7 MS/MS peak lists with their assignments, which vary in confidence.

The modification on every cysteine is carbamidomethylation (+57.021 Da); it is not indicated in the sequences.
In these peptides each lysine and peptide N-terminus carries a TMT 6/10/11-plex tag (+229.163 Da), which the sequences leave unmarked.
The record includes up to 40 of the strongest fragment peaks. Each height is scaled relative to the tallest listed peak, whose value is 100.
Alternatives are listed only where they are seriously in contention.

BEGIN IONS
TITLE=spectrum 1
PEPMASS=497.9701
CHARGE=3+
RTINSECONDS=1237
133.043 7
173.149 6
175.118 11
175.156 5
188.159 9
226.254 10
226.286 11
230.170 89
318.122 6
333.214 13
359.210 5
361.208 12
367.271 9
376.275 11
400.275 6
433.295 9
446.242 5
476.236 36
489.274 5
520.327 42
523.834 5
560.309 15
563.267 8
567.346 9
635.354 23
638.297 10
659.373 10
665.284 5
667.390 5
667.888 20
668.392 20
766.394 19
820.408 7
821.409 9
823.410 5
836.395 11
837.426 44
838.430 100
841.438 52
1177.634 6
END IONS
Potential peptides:
#1 ESPTDKK	toss-up
Measured neutral mass: 1490.888 Da
Labelled peaks:
whole tag	230.17
b1	359.21
y2++	367.27
y1	376.28
b2	446.24
y5++	523.83
y6++	567.35

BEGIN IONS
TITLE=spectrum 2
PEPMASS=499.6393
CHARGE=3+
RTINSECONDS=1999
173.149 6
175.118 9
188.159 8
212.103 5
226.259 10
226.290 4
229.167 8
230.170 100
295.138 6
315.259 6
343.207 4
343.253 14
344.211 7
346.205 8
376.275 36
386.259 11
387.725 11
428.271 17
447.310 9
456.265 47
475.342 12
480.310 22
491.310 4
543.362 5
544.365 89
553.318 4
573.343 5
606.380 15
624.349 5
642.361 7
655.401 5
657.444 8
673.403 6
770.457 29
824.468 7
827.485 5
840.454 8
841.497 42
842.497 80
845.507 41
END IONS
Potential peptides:
#1 IHPNTVMVK	very likely
Elemental formula: C62[13C]8H119N15[15N]2O16S
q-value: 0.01
Species: Homo sapiens
Measured neutral mass: 1495.896 Da
Residues the ladder does not order: P3-N4, T5-V6
Labelled peaks:
whole tag	230.17
a1	315.26
b1	343.25
b4++	346.21
y1	376.28
b5-H2O++	387.73
y2	475.34
b2	480.31
y3	606.38
b4-H2O	673.40

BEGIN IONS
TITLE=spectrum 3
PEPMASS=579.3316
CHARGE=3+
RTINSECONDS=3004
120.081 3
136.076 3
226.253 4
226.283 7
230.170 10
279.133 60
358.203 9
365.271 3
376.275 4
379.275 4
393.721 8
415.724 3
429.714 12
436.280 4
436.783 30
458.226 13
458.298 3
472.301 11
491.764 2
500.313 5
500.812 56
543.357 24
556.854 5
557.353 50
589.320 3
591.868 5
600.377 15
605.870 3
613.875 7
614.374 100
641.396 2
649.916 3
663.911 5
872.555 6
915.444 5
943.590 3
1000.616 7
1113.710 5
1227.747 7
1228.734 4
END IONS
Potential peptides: no reliable match
Measured neutral mass: 1734.973 Da

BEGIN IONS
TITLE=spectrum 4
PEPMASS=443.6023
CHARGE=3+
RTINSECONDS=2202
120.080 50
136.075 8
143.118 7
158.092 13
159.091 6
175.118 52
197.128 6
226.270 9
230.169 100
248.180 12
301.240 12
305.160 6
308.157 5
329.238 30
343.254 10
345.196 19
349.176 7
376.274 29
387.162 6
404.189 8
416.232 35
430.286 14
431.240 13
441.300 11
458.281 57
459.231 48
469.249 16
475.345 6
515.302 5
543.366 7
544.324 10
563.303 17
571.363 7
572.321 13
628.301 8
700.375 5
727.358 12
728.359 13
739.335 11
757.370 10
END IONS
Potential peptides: not identified
Measured neutral mass: 1327.785 Da

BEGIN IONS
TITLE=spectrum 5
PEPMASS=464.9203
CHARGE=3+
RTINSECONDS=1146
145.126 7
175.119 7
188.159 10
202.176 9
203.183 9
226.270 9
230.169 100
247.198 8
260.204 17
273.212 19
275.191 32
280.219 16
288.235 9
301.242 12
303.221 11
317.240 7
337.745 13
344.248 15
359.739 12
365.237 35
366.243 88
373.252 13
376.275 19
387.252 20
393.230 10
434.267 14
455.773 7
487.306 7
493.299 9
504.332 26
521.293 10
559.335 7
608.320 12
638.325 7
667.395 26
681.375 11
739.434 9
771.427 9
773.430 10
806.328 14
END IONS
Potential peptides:
#1 KPGMEGCR	toss-up
Measured neutral mass: 1391.739 Da
Labelled peaks:
y1	175.12
whole tag	230.17
b6-NH3++	521.29
y7	806.33

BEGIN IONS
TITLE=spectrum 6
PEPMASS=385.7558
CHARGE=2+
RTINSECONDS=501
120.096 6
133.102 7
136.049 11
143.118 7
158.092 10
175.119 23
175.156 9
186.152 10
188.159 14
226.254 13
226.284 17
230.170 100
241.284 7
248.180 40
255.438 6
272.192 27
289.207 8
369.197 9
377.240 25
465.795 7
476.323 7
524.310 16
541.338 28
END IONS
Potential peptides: no confident match
Measured neutral mass: 769.497 Da

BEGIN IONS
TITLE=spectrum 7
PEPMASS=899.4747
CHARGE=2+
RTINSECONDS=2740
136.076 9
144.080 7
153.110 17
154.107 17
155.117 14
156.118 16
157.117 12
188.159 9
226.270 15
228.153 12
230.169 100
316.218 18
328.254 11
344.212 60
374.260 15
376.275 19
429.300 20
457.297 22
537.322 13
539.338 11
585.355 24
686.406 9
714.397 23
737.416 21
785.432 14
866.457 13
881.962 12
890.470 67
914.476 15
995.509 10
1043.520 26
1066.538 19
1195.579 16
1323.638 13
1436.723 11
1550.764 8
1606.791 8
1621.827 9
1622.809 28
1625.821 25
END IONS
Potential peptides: unidentified
Measured neutral mass: 1796.935 Da

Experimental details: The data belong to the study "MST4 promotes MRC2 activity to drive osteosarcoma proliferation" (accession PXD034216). Source organism: Homo sapiens. Protease: trypsin. Fragmentation was carried out by HCD, with Orbitrap Fusion as the instrument.